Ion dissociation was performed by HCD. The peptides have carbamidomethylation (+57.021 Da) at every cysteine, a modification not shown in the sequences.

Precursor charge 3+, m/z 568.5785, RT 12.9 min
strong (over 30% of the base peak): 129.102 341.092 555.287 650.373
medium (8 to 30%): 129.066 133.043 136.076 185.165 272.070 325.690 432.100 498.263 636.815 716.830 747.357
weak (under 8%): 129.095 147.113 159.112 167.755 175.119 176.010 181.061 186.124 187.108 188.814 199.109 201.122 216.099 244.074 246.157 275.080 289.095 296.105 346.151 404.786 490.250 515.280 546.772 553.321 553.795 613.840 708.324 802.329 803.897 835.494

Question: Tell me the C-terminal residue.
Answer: R (arginine).

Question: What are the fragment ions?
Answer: 175.119 (y1 +R); 246.157 (y2 +A); 553.321 (y5 +GHL); 650.373 (y6 +P); 325.690 (y6^2); 835.494 (y8 +GK); 498.263 (y9^2 +C); 555.287 (y10^2 +N); 636.815 (y11^2 +Y); 716.830 (y12^2 +C); 272.070 (b2 +[-17.0265]-QC); 432.100 (b3 +C); 546.772 (y10-NH3^2); 708.324 (y12-NH3^2); 244.074 (a2); 186.124 (int GK); 275.080 (int NC); 133.043 (imm. C(cam)); 136.076 (imm. Y)

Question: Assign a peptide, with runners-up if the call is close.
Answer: [-17.0265]-QCCYNCGKPGHLAR (99%)

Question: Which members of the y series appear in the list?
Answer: y1, y2, y5, y6, y8, y9, y10, y11 and y12.

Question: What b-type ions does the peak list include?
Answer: b2 and b3.

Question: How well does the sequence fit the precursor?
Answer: The computed m/z is 568.5782; the error is therefore +0.6 ppm.